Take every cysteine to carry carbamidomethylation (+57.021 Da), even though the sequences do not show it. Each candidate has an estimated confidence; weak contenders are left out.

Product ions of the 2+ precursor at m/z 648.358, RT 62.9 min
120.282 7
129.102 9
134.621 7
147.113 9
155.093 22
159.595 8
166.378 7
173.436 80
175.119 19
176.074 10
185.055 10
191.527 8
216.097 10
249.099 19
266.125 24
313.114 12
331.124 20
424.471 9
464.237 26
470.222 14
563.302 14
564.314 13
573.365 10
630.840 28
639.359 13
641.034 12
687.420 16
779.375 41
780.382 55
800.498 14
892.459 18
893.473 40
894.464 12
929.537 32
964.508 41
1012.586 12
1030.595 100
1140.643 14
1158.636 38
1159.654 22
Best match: HQTELNTALLR (almost certain)
PTMs: none
Theoretical neutral mass: 1294.6993 Da
Share of listed intensity explained: 36%
Bond coverage: 7 of 10
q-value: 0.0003
Organism: Mus musculus
Observed mass: 1294.701 Da
Ions assigned:
120.282 7 ?
129.102 9 ?
134.621 7 ?
147.113 9 ?
155.093 22 ?
159.595 8 ?
166.378 7 ?
173.436 80 ?
175.119 19 y_1
176.074 10 ?
185.055 10 ?
191.527 8 ?
216.097 10 ?
249.099 19 b_2-NH3
266.125 24 b_2
313.114 12 ?
331.124 20 ?
424.471 9 ?
464.237 26 ?
470.222 14 ?
563.302 14 ?
564.314 13 ?
573.365 10 y_5
630.840 28 ?
639.359 13 precursor-H2O++
641.034 12 ?
687.420 16 y_6
779.375 41 ?
780.382 55 ?
800.498 14 y_7
892.459 18 ?
893.473 40 ?
894.464 12 ?
929.537 32 y_8
964.508 41 ?
1012.586 12 y_9-H2O
1030.595 100 y_9
1140.643 14 y_10-H2O
1158.636 38 y_10
1159.654 22 ?
Another precursor seems to contribute: DSQALSEVTTDK/2 at m/z 647.31, with 147.113 (y_1) | 331.124 (b_3) | 464.237 (y_4) | 563.302 (y_5) | 779.375 (y_7) | 892.459 (y_8)

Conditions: Sample organism: Mus musculus. Digestion enzyme: trypsin. The method of fragmentation was HCD.